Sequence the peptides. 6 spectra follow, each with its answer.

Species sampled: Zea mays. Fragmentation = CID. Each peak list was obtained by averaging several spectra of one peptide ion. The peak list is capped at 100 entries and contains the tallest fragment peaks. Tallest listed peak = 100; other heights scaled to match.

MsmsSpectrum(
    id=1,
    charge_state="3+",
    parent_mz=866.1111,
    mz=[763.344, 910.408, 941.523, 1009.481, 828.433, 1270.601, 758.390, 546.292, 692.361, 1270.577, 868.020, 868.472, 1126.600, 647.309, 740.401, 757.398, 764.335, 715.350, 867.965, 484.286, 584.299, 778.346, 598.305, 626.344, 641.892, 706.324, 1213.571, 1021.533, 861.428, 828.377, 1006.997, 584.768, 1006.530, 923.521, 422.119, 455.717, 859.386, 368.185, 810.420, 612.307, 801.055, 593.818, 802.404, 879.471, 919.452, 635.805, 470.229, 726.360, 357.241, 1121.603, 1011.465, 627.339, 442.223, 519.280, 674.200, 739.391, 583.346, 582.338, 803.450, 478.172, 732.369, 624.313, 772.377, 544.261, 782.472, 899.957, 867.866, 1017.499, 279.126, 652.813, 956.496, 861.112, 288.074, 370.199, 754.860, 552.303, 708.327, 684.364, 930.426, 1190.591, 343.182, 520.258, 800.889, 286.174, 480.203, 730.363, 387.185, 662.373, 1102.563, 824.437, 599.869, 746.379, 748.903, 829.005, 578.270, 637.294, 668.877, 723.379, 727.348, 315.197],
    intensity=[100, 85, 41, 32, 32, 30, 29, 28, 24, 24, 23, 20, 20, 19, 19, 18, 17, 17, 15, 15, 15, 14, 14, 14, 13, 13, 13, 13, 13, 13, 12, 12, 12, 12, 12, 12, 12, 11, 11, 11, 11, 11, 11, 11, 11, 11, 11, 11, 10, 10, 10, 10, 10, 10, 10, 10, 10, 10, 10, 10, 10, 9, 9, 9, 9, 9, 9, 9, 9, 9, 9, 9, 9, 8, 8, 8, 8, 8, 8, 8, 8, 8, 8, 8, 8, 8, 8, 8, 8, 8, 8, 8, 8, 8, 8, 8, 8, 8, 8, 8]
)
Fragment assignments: 763.344 (y_7) | 910.408 (y_8) | 941.523 (b_10) | 1009.481 (y_9) | 828.433 (b_9) | 1270.601 (y_12) | 546.292 (y_5) | 692.361 (y_13 2+) | 1126.600 (b_13) | 757.398 (b_8) | 764.335 (y_7 M+1) | 706.324 (y_6) | 1213.571 (y_11) | 828.377 (y_17 2+) | 923.521 (b_10-H2O) | 455.717 (y_8 2+) | 810.420 (b_9-H2O) | 635.805 (y_12 2+) | 739.391 (b_8-H2O) | 286.174 (internal LAT) | 387.185 (internal DTVA) | 727.348 (y_14-NH3 2+)
Ranking:
* GVLATDTVALGGASLGGFVFGC[Carbamidomethyl]GLSNR, probability 90%

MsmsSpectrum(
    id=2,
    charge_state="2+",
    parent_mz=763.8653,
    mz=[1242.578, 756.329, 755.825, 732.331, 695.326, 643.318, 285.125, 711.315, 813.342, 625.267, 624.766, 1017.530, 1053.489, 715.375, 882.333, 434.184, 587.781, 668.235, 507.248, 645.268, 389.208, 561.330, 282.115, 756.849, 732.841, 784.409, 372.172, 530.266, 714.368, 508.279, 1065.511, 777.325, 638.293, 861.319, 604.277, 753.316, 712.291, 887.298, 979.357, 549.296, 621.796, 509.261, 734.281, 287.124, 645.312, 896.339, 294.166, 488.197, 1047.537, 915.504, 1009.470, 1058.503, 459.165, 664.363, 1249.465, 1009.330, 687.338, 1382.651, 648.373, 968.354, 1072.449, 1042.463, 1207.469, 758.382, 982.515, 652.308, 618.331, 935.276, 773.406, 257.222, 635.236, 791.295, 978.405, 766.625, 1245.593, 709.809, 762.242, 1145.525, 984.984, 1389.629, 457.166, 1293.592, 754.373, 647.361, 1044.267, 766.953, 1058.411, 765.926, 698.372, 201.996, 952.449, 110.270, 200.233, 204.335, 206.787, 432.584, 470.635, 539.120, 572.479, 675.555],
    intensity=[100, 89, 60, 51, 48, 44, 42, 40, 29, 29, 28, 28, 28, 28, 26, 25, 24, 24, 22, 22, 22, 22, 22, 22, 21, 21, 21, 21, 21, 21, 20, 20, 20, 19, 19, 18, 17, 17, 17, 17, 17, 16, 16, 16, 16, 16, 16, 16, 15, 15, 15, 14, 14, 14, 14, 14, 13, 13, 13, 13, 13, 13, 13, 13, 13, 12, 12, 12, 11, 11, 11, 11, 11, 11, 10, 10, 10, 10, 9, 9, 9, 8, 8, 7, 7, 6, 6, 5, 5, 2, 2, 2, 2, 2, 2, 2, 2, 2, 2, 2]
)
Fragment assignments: 1242.578 (y_11) | 695.326 (y_12 2+) | 285.125 (b_2) | 813.342 (b_7) | 389.208 (y_3) | 714.368 (y_6) | 621.796 (y_11 2+) | 1009.470 (b_9) | 1058.503 (y_9) | 1145.525 (y_10) | 1389.629 (y_12)
Ranking:
* HFPSTQDPVENQK, probability 99%

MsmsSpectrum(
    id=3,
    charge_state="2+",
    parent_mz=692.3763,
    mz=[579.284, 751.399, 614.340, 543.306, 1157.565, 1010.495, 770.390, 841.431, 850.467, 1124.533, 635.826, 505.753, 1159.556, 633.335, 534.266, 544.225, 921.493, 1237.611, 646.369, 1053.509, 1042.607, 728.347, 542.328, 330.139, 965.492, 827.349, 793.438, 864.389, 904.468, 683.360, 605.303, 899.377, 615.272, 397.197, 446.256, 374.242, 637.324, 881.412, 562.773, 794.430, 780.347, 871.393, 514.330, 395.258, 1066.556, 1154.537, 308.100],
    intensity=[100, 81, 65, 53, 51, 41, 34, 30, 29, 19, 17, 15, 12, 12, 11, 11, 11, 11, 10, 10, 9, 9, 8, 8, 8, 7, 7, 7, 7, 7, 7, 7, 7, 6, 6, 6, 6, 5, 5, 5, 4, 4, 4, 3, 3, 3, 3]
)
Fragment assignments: 579.284 (y_10 2+) | 751.399 (y_7) | 614.340 (y_6) | 543.306 (y_5) | 1157.565 (y_10) | 1010.495 (y_9) | 770.390 (b_6) | 841.431 (b_7) | 850.467 (y_8) | 1124.533 (b_10) | 635.826 (y_11 2+) | 505.753 (y_9 2+) | 633.335 (b_5) | 534.266 (b_4) | 544.225 (internal FC[Carbamidomethyl]VH) | 1237.611 (b_11) | 1053.509 (b_9) | 683.360 (p-H2O 2+) | 397.197 (internal PDAL) | 446.256 (y_4) | 374.242 (b_3) | 562.773 (b_10 2+) | 308.100 (internal FC[Carbamidomethyl])
Ranking:
* IIFC[Carbamidomethyl]VHAPDALK, probability 99%

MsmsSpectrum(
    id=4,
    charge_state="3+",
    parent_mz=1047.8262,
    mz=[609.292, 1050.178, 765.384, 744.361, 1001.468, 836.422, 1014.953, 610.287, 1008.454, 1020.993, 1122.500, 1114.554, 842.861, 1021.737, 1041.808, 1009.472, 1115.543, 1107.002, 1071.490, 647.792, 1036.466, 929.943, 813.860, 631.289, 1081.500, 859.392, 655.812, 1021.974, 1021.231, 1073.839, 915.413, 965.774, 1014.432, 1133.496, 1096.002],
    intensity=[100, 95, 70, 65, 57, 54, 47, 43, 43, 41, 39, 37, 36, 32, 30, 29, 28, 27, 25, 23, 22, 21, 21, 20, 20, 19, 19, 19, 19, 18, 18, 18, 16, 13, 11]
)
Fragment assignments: 609.292 (y_5) | 765.384 (y_7) | 744.361 (b_7) | 1001.468 (b_10) | 836.422 (y_8) | 610.287 (y_5 M+1) | 1008.454 (y_10) | 1122.500 (y_11) | 1114.554 (b_11) | 1041.808 (p-H2O 3+) | 1009.472 (y_10 M+1) | 1115.543 (b_11 M+1) | 647.792 (y_13 2+) | 813.860 (y_16 2+) | 631.289 (b_6) | 859.392 (b_8) | 1014.432 (y_21 2+) | 1133.496 (y_24-NH3 2+)
Ranking:
* LAETDTLDAALGSSLGATC[Carbamidomethyl]TANGDAGVATFDR, probability 90%

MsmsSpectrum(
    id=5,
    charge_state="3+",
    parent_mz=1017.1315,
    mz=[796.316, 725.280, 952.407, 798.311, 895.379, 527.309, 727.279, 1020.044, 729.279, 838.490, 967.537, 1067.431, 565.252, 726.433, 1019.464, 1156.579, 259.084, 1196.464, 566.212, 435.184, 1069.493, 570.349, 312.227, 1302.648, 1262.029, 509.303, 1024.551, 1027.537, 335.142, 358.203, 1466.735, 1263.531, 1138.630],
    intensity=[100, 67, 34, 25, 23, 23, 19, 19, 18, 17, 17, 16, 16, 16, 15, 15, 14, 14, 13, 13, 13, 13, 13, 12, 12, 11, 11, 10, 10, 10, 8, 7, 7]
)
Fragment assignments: 796.316 (y_6) | 725.280 (y_5) | 952.407 (y_8) | 895.379 (y_7) | 527.309 (b_5) | 838.490 (b_8) | 967.537 (b_9) | 1067.431 (y_9) | 565.252 (y_4) | 259.084 (internal EE) | 1196.464 (y_10) | 312.227 (b_3) | 1262.029 (y_22 2+) | 509.303 (b_5-H2O) | 1024.551 (b_10) | 335.142 (y_2) | 1466.735 (b_14)
Ranking:
* IVVSQPTIEGLDDVEEEEDGVAC[Carbamidomethyl]MVC[Carbamidomethyl]R, probability 99%

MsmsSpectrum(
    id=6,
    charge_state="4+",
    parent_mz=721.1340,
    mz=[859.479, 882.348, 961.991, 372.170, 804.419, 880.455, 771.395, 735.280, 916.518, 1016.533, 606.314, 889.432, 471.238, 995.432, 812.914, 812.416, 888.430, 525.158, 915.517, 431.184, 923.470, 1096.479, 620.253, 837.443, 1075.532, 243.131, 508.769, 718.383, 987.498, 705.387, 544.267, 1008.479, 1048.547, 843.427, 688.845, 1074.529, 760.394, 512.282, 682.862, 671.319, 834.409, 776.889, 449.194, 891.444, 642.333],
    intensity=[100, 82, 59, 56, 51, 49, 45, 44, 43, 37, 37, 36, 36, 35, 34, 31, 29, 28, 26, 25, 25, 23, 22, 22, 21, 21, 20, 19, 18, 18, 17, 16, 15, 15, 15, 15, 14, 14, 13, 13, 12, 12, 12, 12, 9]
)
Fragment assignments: 859.479 (y_7) | 961.991 (y_17 2+) | 372.170 (b_3) | 804.419 (y_22 3+) | 880.455 (y_24 3+) | 771.395 (y_21 3+) | 606.314 (b_12-NH3 2+) | 471.238 (b_4) | 923.470 (y_25 3+) | 837.443 (y_23 3+) | 243.131 (b_2) | 512.282 (y_4)
Ranking:
* IEEVVGFGKPTADVC[Carbamidomethyl]GIHIPHISLHR, probability 90%